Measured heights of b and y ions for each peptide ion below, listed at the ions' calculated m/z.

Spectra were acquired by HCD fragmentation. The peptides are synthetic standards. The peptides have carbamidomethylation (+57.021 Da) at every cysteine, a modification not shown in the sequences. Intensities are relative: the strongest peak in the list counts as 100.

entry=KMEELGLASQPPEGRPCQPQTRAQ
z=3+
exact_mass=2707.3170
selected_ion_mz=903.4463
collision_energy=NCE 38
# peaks
Mz=147.076; h=14.8; ion=y1
Mz=218.114; h=9.9; ion=y2
Mz=260.143; h=19.8; ion=b2
Mz=374.215; h=6.2; ion=y3
Mz=389.185; h=19.8; ion=b3
Mz=475.262; h=7.4; ion=y4
Mz=518.228; h=8.6; ion=b4
Mz=603.321; h=17.3; ion=y5
Mz=631.312; h=7.4; ion=b5
Mz=649.823; h=59.3; ion=y11^2+
Mz=688.333; h=7.4; ion=b6
Mz=700.374; h=40.7; ion=y6
Mz=762.870; h=9.9; ion=y13^2+
Mz=801.417; h=4.9; ion=b7
Mz=811.397; h=100.0; ion=y14^2+
Mz=828.432; h=7.4; ion=y7
Mz=875.426; h=13.6; ion=y15^2+
Mz=918.942; h=30.9; ion=y16^2+
Mz=954.461; h=50.6; ion=y17^2+
Mz=988.463; h=7.4; ion=y8
Mz=1011.003; h=14.8; ion=y18^2+
Mz=1039.513; h=64.2; ion=y19^2+
Mz=1085.516; h=54.3; ion=y9
Mz=1087.545; h=12.3; ion=b10
Mz=1096.055; h=30.9; ion=y20^2+
Mz=1160.577; h=17.3; ion=y21^2+
Mz=1225.098; h=18.5; ion=y22^2+
Mz=1281.631; h=9.9; ion=b23^2+
Mz=1290.618; h=11.1; ion=y23^2+

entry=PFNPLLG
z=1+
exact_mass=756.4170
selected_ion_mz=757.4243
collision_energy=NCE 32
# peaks
Mz=245.128; h=45.0; ion=b2
Mz=359.171; h=100.0; ion=b3
Mz=399.260; h=34.0; ion=y4
Mz=456.224; h=42.0; ion=b4
Mz=569.308; h=26.0; ion=b5
Mz=682.392; h=12.0; ion=b6

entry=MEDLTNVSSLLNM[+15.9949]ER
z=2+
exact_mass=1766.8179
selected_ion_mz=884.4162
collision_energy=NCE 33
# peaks
Mz=175.119; h=15.0; ion=y1
Mz=261.090; h=28.0; ion=b2
Mz=304.162; h=6.0; ion=y2
Mz=376.117; h=90.0; ion=b3
Mz=451.197; h=6.0; ion=y3
Mz=489.201; h=10.0; ion=b4
Mz=565.240; h=23.0; ion=y4
Mz=590.249; h=8.0; ion=b5
Mz=678.324; h=22.0; ion=y5
Mz=704.292; h=4.0; ion=b6
Mz=791.408; h=12.0; ion=y6
Mz=803.360; h=11.0; ion=b7
Mz=878.440; h=27.0; ion=y7
Mz=965.472; h=100.0; ion=y8
Mz=1064.541; h=23.0; ion=y9
Mz=1090.509; h=1.0; ion=b10
Mz=1178.583; h=31.0; ion=y10
Mz=1279.631; h=30.0; ion=y11
Mz=1392.715; h=3.0; ion=y12
Mz=1507.742; h=6.0; ion=y13

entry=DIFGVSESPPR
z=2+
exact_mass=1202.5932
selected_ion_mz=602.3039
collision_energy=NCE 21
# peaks
Mz=175.119; h=1.0; ion=y1
Mz=229.118; h=29.0; ion=b2
Mz=272.172; h=2.0; ion=y2
Mz=369.224; h=34.0; ion=y3
Mz=376.187; h=14.0; ion=b3
Mz=386.203; h=2.0; ion=y7^2+
Mz=433.208; h=29.0; ion=b4
Mz=456.257; h=21.0; ion=y4
Mz=488.248; h=100.0; ion=y9^2+
Mz=532.277; h=32.0; ion=b5
Mz=585.299; h=15.0; ion=y5
Mz=619.309; h=6.0; ion=b6
Mz=672.331; h=95.0; ion=y6
Mz=748.351; h=3.0; ion=b7
Mz=771.400; h=13.0; ion=y7
Mz=828.421; h=43.0; ion=y8
Mz=835.383; h=12.0; ion=b8
Mz=975.489; h=32.0; ion=y9

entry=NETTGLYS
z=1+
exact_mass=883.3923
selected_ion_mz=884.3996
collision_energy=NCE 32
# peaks
Mz=244.093; h=100.0; ion=b2
Mz=269.113; h=41.0; ion=y2
Mz=345.140; h=40.0; ion=b3
Mz=503.210; h=32.0; ion=b5
Mz=540.266; h=5.0; ion=y5
Mz=616.294; h=31.0; ion=b6
Mz=779.357; h=7.0; ion=b7

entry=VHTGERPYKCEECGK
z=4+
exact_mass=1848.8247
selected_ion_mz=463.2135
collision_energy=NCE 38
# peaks
Mz=147.113; h=27.0; ion=y1
Mz=204.134; h=52.0; ion=y2
Mz=237.135; h=100.0; ion=b2
Mz=338.182; h=8.0; ion=b3
Mz=364.165; h=83.0; ion=y3
Mz=391.644; h=6.0; ion=y6^2+
Mz=455.691; h=4.0; ion=y7^2+
Mz=470.735; h=5.0; ion=b8^2+
Mz=493.208; h=44.0; ion=y4
Mz=504.891; h=10.0; ion=y12^3+
Mz=537.223; h=4.0; ion=y8^2+
Mz=538.573; h=22.0; ion=y13^3+
Mz=584.259; h=13.0; ion=y14^3+
Mz=585.750; h=6.0; ion=y9^2+
Mz=622.250; h=37.0; ion=y5
Mz=663.800; h=7.0; ion=y10^2+
Mz=728.321; h=7.0; ion=y11^2+
Mz=756.832; h=37.0; ion=y12^2+
Mz=782.281; h=47.0; ion=y6
Mz=807.356; h=22.0; ion=y13^2+
Mz=910.376; h=8.0; ion=y7
Mz=1170.492; h=7.0; ion=y9

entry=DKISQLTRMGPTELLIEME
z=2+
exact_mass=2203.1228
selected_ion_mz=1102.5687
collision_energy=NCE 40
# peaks
Mz=148.060; h=51.0; ion=y1
Mz=244.129; h=73.0; ion=b2
Mz=279.101; h=50.0; ion=y2
Mz=357.213; h=64.0; ion=b3
Mz=444.245; h=13.0; ion=b4
Mz=565.803; h=8.0; ion=b10^2+
Mz=572.304; h=12.0; ion=b5
Mz=614.329; h=6.0; ion=b11^2+
Mz=664.853; h=15.0; ion=b12^2+
Mz=685.388; h=12.0; ion=b6
Mz=729.375; h=100.0; ion=b13^2+
Mz=785.917; h=44.0; ion=b14^2+
Mz=786.436; h=21.0; ion=b7
Mz=842.459; h=11.0; ion=b15^2+
Mz=942.537; h=26.0; ion=b8
Mz=1073.577; h=26.0; ion=b9
Mz=1130.599; h=22.0; ion=b10
Mz=1457.742; h=11.0; ion=b13

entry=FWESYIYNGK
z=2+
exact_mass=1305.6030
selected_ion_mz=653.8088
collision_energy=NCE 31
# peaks
Mz=147.113; h=3.0; ion=y1
Mz=204.134; h=14.0; ion=y2
Mz=318.177; h=43.0; ion=y3
Mz=334.155; h=74.0; ion=b2
Mz=463.198; h=7.0; ion=b3
Mz=481.241; h=65.0; ion=y4
Mz=550.230; h=2.0; ion=b4
Mz=580.275; h=1.0; ion=y9^2+
Mz=594.325; h=30.0; ion=y5
Mz=757.388; h=22.0; ion=y6
Mz=844.420; h=62.0; ion=y7
Mz=973.463; h=100.0; ion=y8
Mz=1159.542; h=11.0; ion=y9